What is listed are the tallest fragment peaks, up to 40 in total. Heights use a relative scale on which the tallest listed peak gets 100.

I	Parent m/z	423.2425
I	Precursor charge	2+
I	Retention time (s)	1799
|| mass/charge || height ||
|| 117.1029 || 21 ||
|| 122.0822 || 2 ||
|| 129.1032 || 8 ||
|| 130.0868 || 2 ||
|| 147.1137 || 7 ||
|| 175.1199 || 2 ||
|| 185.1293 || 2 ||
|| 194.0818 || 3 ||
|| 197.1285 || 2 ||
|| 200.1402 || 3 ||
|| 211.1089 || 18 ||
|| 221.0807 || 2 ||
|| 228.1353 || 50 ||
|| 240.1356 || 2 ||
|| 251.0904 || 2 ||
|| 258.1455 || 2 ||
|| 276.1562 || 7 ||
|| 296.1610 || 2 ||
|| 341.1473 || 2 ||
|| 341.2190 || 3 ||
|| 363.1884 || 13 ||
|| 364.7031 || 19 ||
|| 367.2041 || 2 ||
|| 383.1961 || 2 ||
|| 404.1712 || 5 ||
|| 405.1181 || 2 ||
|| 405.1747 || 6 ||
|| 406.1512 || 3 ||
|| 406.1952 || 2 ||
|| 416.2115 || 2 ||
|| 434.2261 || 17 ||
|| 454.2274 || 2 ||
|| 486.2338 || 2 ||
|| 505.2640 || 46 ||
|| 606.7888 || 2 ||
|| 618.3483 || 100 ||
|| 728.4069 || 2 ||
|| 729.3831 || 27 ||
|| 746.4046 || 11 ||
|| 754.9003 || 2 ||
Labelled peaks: 147.1137 y1+ +K | 276.1562 y2+ +E | 363.1884 y3+ +S | 434.2261 y4+ +A | 505.2640 y5+ +A | 618.3483 y6+ +I | 746.4046 y7+ +Q | 228.1353 b2+ +VQ | 341.2190 b3+ +I | 129.1032 y1-H2O+ | 130.0868 y1-NH3+ | 258.1455 y2-H2O+ | 416.2115 y4-H2O+ | 729.3831 y7-NH3+ | 364.7031 y7-H2O++ | 211.1089 b2-NH3+ | 200.1402 a2+ | 185.1293 int(IA)
Peptide call: VQIAASEK [very strong, 99%]
Modified residues: none | Precursor error: +5.9 ppm | Bond coverage: 7 of 7 | From protein: Voltage-dependent L-type calcium channel subunit beta-1 (CACNB1, Q02641) | Protein's organism: Homo sapiens | Measured neutral mass: 844.470 Da

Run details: Biological source: Homo sapiens. For these spectra the fragmentation method was HCD.